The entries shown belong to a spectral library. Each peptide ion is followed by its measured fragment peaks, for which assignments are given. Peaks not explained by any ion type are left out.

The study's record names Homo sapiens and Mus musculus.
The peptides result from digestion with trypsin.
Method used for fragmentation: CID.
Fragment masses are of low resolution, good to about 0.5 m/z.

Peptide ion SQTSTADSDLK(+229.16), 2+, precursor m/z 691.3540
m/z 376.2 (47) (y1)
m/z 377.3 (4) (y1 isotope)
m/z 386.2 (5) (b4-H2O)
m/z 489.6 (45) (y7++ or y2)
m/z 505.2 (6) (b5)
m/z 558.2 (13) (b6-H2O)
m/z 574.9 (9) (y9-H2O++)
m/z 576.1 (10) (b6)
m/z 583.8 (29) (y9++)
m/z 604.3 (16) (y3)
m/z 682.5 (100) (precursor-H2O++)
m/z 778.5 (7) (b8)
m/z 806.4 (44) (y5)
m/z 807.4 (8) (y5 isotope)
m/z 877.5 (28) (y6)
m/z 878.6 (9) (y6 isotope)
m/z 893.5 (13) (b9)
m/z 978.5 (12) (y7)
m/z 979.4 (5) (y7 isotope)
m/z 988.4 (9) (b10-H2O)
m/z 1006.4 (16) (b10)
m/z 1007.4 (6) (b10 isotope)
m/z 1065.5 (18) (y8)
m/z 1066.4 (6) (y8 isotope)
m/z 1166.5 (15) (y9)
m/z 1167.6 (9) (y9 isotope)
How sure: 99%